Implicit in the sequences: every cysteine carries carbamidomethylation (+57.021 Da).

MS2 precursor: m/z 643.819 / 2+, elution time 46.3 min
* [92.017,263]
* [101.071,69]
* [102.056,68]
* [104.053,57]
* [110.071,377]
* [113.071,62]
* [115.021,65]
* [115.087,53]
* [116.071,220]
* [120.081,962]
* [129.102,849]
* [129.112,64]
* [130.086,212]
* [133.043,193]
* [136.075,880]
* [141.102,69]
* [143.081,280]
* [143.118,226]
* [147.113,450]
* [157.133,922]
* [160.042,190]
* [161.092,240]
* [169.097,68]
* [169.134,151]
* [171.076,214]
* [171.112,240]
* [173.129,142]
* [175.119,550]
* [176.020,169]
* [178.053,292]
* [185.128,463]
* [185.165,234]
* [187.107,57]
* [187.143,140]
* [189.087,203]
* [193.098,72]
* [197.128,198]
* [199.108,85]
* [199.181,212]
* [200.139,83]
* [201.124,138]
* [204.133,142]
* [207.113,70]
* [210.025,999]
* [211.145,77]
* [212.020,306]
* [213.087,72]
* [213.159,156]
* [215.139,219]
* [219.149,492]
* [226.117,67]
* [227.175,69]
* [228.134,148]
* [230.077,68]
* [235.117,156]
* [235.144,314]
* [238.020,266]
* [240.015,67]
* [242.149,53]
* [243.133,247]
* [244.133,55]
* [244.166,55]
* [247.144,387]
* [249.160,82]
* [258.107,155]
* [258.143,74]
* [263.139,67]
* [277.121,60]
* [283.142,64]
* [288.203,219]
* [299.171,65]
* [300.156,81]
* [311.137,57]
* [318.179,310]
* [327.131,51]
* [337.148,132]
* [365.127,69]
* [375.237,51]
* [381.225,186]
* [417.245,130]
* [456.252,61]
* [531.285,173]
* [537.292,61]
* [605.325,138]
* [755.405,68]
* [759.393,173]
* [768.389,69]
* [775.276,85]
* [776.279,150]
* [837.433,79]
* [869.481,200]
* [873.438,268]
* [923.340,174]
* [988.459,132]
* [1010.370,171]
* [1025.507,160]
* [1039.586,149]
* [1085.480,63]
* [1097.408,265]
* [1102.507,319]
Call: ALNDNNLDELR (very strong)
Theoretical neutral mass: 1285.6262 Da; Share of listed intensity explained: 17%; Backbone bonds with an ion: 7 of 10
Peak assignments: {"175.119": "y1", "288.203": "y2", "417.245": "y3", "759.393": "y6", "873.438": "y7", "988.459": "y8", "1102.507": "y9", "185.128": "b2", "299.171": "b3", "1085.480": "y9-NH3", "157.133": "a2", "102.056": "imm(E)", "129.112": "imm(R)"}

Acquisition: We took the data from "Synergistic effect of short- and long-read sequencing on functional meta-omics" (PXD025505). Recorded for this sample: organism: human gut metagenome; material: feces; clinical group: healthy; extract: protein fraction from sequential DNA/RNA/protein extraction, in-gel tryptic digest. The peptides come from proteins digested with trypsin. The spectra were recorded on Q Exactive HF.